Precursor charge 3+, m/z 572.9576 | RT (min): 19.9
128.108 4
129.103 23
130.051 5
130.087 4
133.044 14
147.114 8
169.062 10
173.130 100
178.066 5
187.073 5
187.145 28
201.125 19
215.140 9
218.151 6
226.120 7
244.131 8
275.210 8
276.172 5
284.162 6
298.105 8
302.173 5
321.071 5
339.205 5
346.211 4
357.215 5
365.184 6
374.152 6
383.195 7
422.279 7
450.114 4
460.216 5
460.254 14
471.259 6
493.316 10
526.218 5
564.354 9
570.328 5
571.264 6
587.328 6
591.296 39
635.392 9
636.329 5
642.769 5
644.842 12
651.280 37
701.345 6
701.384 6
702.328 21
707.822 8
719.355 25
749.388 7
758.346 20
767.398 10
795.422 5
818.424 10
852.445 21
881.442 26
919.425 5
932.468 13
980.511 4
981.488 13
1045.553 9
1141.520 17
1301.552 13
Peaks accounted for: y5 591.30; b8-H2O 881.44; y6 719.36; y1-H2O 129.10; y6-NH3 702.33; y2-NH3 201.13; y4 460.25; b9-NH3 981.49; y8 932.47; y11 2+ 644.84; y7 818.42; b2-H2O 169.06; b7-H2O 767.40; y9 1045.55; y1 147.11; b3-H2O 298.11; y12 2+ 701.38; int QMN 374.15; y2 218.15; y10 2+ 587.33; int DKLN 471.26; b2 187.07; y11-NH3 2+ 636.33; b5-H2O 526.22; int IDK 357.22; y1-NH3 130.09; b9-H2O 980.51; y3 346.21
Top candidate: EGEIDKLNVQMNQAK
Certainty: near certain
Next best: -
Elemental formula: C71H121N21O26S; Monoisotopic mass: 1715.8512 Da; Mass error: -0.2 ppm; Share of listed intensity explained: 43%; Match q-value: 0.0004; Protein: Zinc ribbon domain protein (KsCSTR_46720, Q1PW64)
Apparently also in the isolation window: SITLC(+57.02)C(+57.02)EGC(+57.02)AAAFKK, charge 3, m/z 572.60; its peaks: y2 275.21; b3 302.17; y3 422.28; y4 493.32; y5 564.35; y6 635.39; y7 795.42; y8 852.45; y10 1141.52; y11 1301.55

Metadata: Taxonomy: Candidatus Kuenenia stuttgartensis. Sample details: run type: fraction series; strain: CSTR1; material: cell extract; extract: size exclusion fraction F18 (0.5 mL); fraction: F18. Proteins were subjected to digestion with trypsin. How were the spectra acquired? On Orbitrap Fusion, using HCD.